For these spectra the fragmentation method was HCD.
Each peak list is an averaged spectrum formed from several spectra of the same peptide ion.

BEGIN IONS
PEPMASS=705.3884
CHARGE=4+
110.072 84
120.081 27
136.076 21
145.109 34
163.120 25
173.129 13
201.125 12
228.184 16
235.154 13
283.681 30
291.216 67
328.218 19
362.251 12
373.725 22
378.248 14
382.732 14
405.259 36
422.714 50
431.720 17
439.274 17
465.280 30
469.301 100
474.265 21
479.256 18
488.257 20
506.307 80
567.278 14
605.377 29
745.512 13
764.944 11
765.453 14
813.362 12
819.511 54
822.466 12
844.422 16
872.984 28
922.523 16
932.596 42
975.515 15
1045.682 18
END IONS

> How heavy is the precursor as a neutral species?
Multiplying (m/z − 1.00728) by 4 gives a neutral mass of 2817.524 Da.

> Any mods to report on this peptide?
Yes. On the peptide: an iTRAQ 4-plex tag on the N-terminus, phosphorylation on S3 and an iTRAQ 4-plex tag on K23.

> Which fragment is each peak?
immonium H at 110.072 | whole tag at 145.109 | internal VT-CO at 173.129 | internal VT at 201.125 | b3-H3PO4++ at 235.154 | b4-H3PO4++ at 283.681 | y1 at 291.216 | b6-H3PO4++ at 382.732 | y2 at 405.259 | b6-H2O++ at 422.714 | b6++ at 431.720 | b7-H3PO4++ at 439.274 | internal THLI at 465.280 | b3-H3PO4 at 469.301 | b7-H2O++ at 479.256 | b7++ at 488.257 | y3 at 506.307 | b3 at 567.278 | y4 at 605.377 | y13++ at 764.944 | y13++ isotope at 765.453 | y6 at 819.511 | y14++ at 822.466 | b6-H2O at 844.422 | y15++ at 872.984 | y16++ at 922.523 | y7 at 932.596 | b7 at 975.515 | y8 at 1045.682

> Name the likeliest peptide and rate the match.
[iTRAQ4plex]-RVS[Phospho]PPTLVTDSTGTHLILTVTNK[iTRAQ4plex]
Conf.: 99%